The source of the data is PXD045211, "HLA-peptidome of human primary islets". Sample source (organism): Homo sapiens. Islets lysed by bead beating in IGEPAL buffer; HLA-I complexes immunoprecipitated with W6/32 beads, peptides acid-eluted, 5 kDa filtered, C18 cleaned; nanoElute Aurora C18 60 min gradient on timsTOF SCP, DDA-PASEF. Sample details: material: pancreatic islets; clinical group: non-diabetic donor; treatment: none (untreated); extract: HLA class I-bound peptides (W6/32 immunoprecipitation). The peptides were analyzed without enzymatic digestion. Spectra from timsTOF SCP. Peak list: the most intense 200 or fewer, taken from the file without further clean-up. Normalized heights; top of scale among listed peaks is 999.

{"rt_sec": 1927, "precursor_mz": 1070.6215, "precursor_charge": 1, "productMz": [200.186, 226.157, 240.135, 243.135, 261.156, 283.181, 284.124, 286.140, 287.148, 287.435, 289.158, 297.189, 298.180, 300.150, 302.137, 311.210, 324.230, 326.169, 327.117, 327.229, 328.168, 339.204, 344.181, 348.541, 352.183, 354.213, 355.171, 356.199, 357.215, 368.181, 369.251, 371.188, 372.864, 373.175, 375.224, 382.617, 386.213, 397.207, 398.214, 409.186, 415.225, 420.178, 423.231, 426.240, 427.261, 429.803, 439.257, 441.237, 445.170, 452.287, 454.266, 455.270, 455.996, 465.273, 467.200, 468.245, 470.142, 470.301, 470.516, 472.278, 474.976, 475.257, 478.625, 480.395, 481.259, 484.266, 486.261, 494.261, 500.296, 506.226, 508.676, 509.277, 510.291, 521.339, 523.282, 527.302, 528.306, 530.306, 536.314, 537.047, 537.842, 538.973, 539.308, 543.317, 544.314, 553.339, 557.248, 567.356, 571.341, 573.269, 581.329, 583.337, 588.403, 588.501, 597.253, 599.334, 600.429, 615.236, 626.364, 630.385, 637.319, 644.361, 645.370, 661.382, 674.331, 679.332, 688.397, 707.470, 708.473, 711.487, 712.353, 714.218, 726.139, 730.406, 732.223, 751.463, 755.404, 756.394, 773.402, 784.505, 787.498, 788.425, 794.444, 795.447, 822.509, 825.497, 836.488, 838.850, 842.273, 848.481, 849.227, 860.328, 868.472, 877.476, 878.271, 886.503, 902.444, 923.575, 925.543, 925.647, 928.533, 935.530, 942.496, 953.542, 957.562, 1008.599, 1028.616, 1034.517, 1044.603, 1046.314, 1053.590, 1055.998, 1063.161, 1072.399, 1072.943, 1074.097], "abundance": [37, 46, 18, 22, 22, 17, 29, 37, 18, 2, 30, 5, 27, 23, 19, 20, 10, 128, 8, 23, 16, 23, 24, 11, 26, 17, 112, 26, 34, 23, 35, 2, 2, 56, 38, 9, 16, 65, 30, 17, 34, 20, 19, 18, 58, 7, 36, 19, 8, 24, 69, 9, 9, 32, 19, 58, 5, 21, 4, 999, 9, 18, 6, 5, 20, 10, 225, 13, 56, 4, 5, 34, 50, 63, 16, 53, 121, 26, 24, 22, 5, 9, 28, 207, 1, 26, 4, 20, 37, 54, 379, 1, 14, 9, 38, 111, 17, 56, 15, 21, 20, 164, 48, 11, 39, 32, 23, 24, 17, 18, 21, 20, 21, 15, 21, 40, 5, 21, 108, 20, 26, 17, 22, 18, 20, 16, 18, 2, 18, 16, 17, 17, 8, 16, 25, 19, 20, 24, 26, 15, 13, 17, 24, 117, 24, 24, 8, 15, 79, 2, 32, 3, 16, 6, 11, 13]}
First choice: AILETAPKEV (confidence 99%)
Mods: none
Chemical formula: C48H83N11O16
Intensity explained: 51%
From protein: Ribosome-binding protein 1 (RRBP1, Q9P2E9)
Location: 168-177
Organism: Homo sapiens
Peaks accounted for: int PK 226.157; int LE 243.135; int ETA-H2O 284.124; int APK 297.189; int ETA 302.137; int LET-H2O 326.169; int LET 344.181; y3-H2O 357.215; y3 375.224; int LETA 415.225; int APKE 426.240; b4 427.261; y4-H2O 454.266; y4-H2O M+1 455.270; y4 472.278; b5-H2O 510.291; b5 528.306; y5 543.317; y5 M+1 544.314; a6 571.341; b6-H2O 581.329; b6 599.334; y6-H2O 626.364; y6 644.361; y6 M+1 645.370; y7-H2O 755.404; y7-NH3 756.394; y7 773.402; y8-H2O 868.472; y8 886.503; a9 925.543; b9-H2O 935.530; b9 953.542; p-NH3 1053.590